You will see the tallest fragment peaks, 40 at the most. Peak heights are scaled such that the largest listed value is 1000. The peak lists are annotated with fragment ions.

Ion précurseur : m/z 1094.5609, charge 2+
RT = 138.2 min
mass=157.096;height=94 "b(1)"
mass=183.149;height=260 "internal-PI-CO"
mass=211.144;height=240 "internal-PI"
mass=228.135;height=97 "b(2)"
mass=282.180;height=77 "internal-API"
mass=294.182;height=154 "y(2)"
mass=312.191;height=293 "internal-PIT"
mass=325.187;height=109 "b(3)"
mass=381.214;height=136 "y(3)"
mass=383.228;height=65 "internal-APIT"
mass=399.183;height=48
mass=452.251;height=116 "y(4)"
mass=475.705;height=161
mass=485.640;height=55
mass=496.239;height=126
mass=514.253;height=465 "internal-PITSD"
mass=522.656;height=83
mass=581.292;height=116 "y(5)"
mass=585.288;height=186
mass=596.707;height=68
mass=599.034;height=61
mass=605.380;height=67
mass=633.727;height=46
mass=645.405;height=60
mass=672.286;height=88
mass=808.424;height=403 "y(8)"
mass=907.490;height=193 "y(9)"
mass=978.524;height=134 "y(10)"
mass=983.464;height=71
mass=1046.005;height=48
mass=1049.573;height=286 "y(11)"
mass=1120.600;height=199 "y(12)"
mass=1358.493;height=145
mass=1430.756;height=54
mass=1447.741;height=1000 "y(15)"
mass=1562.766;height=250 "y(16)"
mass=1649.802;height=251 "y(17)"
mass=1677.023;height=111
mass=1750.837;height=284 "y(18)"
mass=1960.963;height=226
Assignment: [Carbamyl]-LAPITSDPTEAAAVGAVEASFK (prob. 0.85)
Modified residues: carbamylation on the N-terminus; Monoisotopic mass: 2187.1059 Da; Share of listed intensity explained: 75%; Bond coverage: 16 of 21

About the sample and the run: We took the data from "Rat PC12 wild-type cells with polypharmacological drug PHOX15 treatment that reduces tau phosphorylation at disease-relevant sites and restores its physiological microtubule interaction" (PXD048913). The sample originates from Rattus norvegicus. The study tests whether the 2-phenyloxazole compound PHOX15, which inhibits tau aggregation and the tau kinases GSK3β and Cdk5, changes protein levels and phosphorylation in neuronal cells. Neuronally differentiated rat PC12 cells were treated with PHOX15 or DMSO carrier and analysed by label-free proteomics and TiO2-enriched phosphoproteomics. Peptides were produced with trypsin as the protease. Spectra from Q Exactive.